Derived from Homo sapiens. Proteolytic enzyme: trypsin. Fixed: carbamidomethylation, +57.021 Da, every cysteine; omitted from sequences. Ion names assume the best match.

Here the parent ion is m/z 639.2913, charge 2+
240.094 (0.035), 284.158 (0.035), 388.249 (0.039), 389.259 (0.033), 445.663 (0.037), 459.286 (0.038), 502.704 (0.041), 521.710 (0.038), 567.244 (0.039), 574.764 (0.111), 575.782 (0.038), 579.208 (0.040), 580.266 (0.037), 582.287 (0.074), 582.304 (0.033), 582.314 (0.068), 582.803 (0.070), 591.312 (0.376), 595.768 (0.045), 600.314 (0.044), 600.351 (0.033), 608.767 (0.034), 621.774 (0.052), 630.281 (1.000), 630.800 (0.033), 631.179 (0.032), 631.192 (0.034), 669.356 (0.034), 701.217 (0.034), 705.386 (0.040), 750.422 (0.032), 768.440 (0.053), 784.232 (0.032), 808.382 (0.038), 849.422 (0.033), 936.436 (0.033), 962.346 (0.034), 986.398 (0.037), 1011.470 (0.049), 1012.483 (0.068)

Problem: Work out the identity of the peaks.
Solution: 388.249 y4; 459.286 y5; 768.440 y8; 1011.470 y9; 574.764 y10^2; 445.663 b7^2; 750.422 y8-H2O; 521.710 b9-H2O^2; 630.281 precursor-H2O^2

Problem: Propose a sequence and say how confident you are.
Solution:
* EHY(ph)HATALGAK 99%